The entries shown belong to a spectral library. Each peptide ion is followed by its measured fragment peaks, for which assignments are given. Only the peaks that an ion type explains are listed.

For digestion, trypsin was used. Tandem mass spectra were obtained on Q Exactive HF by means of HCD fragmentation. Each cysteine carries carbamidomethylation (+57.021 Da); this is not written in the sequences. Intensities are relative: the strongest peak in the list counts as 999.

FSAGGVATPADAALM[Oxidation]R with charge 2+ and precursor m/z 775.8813
```text
m=120.081 h=999 imm F
m=175.119 h=211 y1
m=186.088 h=80 int(AGG)
m=207.113 h=157 a2
m=214.119 h=83 int(GGV)
m=217.098 h=472 b2-H2O
m=228.134 h=113 int(GVA)
m=235.107 h=178 b2
m=273.119 h=182 int(SAGG)
m=285.155 h=190 int(AGGV)
m=288.133 h=219 b3-H2O
m=392.192 h=73 a5
m=420.187 h=98 b5
m=491.258 h=185 a6
m=513.314 h=226 y5-CH4SO
m=519.256 h=111 b6
m=539.281 h=80 int(PADAAL)
m=577.311 h=196 y5
m=692.334 h=74 y6
m=796.430 h=790 y8-CH4SO
m=860.426 h=949 y8
m=961.471 h=408 y9
m=968.518 h=630 y10-CH4SO
m=1014.494 h=92 y10-H2O
m=1032.514 h=616 y10
m=1181.619 h=130 y13-CH4SO
m=1188.604 h=103 y12
m=1245.615 h=115 y13
```
Confidence: firm

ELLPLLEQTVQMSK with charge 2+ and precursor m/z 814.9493
```text
m=102.056 h=41 a1
m=129.102 h=72 y1-H2O
m=130.086 h=41 y1-NH3
m=147.113 h=76 y1
m=183.149 h=575 int(LP-CO)
m=199.181 h=31 int(LL-CO)
m=211.144 h=531 int(LP)
m=215.139 h=833 a2
m=225.123 h=161 b2-H2O
m=227.175 h=27 int(LL)
m=234.145 h=155 y2
m=243.134 h=999 b2
m=258.107 h=24 int(EQ)
m=324.228 h=176 int(LLP)
m=329.182 h=41 int(QTV)
m=338.207 h=33 b3-H2O
m=356.217 h=68 b3
m=365.186 h=115 y3
m=371.191 h=31 int(LEQ)
m=425.275 h=27 a4
m=435.259 h=51 b4-H2O
m=453.270 h=146 b4
m=475.236 h=34 y4-H2O
m=476.219 h=62 y4-NH3
m=493.245 h=111 y4
m=566.355 h=31 b5
m=581.331 h=44 int(PLLEQ)
m=592.315 h=87 y5
m=628.338 h=37 y11-H2O++
m=628.836 h=39 y11-NH3++
m=637.343 h=499 y11++
m=682.375 h=50 int(PLLEQT)
m=693.359 h=127 y6
m=693.882 h=71 y12++
m=804.390 h=77 y7-NH3
m=821.418 h=133 y7
m=932.448 h=37 y8-H2O
m=933.428 h=24 y8-NH3
m=950.458 h=333 y8
m=1063.544 h=421 y9
m=1176.625 h=121 y10
m=1255.662 h=26 y11-H2O
m=1256.645 h=44 y11-NH3
m=1273.681 h=679 y11
m=1386.755 h=37 y12
```
Confidence: firm

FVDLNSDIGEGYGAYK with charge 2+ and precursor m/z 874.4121
```text
m=120.081 h=999 imm F
m=147.113 h=90 y1
m=202.081 h=131 int(NS)
m=219.149 h=608 a2
m=247.144 h=290 b2
m=310.175 h=121 y2
m=362.171 h=687 b3
m=438.232 h=124 y4
m=658.318 h=279 y6
m=844.381 h=501 y8
m=957.463 h=239 y9
m=1072.484 h=130 y10
m=1141.520 h=115 y11-H2O
m=1159.513 h=278 y11
m=1273.556 h=237 y12
m=1386.635 h=128 y13
m=1501.670 h=204 y14
```
Confidence: firm

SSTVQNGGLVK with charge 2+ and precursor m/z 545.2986
```text
m=101.071 h=192 imm Q
m=129.102 h=468 y1-H2O
m=130.086 h=230 y1-NH3
m=147.077 h=556 a2
m=147.113 h=617 y1
m=157.062 h=279 b2-H2O
m=173.128 h=910 int(TV-CO)
m=175.072 h=323 b2
m=183.112 h=195 int(TV-H2O)
m=201.124 h=238 int(TV)
m=243.108 h=143 int(QN)
m=246.181 h=439 y2
m=258.109 h=959 b3-H2O
m=276.119 h=204 b3
m=342.176 h=160 int(VQN)
m=357.177 h=214 b4-H2O
m=359.265 h=171 y3
m=473.308 h=254 y5
m=587.352 h=677 y6
m=698.389 h=693 y7-NH3
m=715.407 h=999 y7
m=814.472 h=557 y8
m=915.522 h=352 y9
```
Confidence: firm

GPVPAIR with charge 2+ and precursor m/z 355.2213
```text
m=112.087 h=12 imm R-NH3
m=127.087 h=577 a2
m=141.102 h=32 int(PA-CO)
m=155.082 h=999 b2
m=157.134 h=17 int(AI-CO)
m=158.092 h=25 y1-NH3
m=169.097 h=95 int(PA)
m=169.134 h=38 int(PV-CO)
m=175.119 h=192 y1
m=185.129 h=15 int(AI)
m=197.128 h=16 int(PV)
m=226.155 h=90 a3
m=228.650 h=115 y4++
m=254.150 h=47 b3
m=271.176 h=48 y2-NH3
m=282.181 h=32 int(PAI)
m=288.202 h=30 y2
m=342.214 h=15 y3-NH3
m=359.240 h=73 y3
m=439.266 h=78 y4-NH3
m=456.293 h=891 y4
m=555.361 h=102 y5
```
Confidence: firm

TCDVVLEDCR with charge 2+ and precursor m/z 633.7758
```text
m=102.056 h=74 imm E
m=112.087 h=70 imm R-NH3
m=133.043 h=59 imm C(cam)
m=158.092 h=58 y1-NH3
m=175.120 h=215 y1
m=234.090 h=245 a2
m=262.086 h=672 b2
m=276.066 h=388 int(CD)
m=314.171 h=53 int(DVV)
m=318.123 h=86 y2-NH3
m=335.150 h=982 y2
m=375.135 h=204 int(CDV)
m=377.112 h=999 b3
m=450.175 h=161 y3
m=476.183 h=249 b4
m=579.216 h=370 y4
m=692.302 h=865 y5
m=791.373 h=947 y6
m=890.437 h=415 y7
m=1005.468 h=972 y8
```
Confidence: firm